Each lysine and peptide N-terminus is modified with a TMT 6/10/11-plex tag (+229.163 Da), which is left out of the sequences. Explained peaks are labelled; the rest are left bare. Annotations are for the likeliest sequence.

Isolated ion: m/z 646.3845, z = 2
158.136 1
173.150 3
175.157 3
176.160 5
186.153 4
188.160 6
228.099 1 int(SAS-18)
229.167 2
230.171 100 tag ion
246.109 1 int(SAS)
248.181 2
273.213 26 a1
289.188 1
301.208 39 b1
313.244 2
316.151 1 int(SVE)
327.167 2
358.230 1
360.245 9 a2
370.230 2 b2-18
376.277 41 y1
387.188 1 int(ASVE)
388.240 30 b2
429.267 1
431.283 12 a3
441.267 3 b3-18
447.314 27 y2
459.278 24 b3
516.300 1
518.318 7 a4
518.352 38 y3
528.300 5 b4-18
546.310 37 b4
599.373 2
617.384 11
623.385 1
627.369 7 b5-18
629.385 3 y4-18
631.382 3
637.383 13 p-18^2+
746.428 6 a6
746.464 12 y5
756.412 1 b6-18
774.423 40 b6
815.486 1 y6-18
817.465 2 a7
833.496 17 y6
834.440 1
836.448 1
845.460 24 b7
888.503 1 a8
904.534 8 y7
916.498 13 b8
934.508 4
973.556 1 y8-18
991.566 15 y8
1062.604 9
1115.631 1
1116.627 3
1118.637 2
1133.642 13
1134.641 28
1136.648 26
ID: ASASVEAAK
Confidence: 99%
Modifications: only the fixed ones; Monoisotopic mass: 1290.7549 Da; Error: -0.4 ppm; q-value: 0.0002; Protein match: Bruchpilot, isoform N (brp, A0ACD4DAP6); Order not shown by the fragments: V5-E6

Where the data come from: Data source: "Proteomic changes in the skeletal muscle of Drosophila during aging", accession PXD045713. organism=Drosophila melanogaster. Conditions of this sample: run type: fraction series; strain: w1118; material: thorax (skeletal muscle), male; mixed conditions: age 1 week and 8 weeks; fraction: 12. Digestion: trypsin. MS2 spectra: HCD, acquired on Orbitrap Fusion.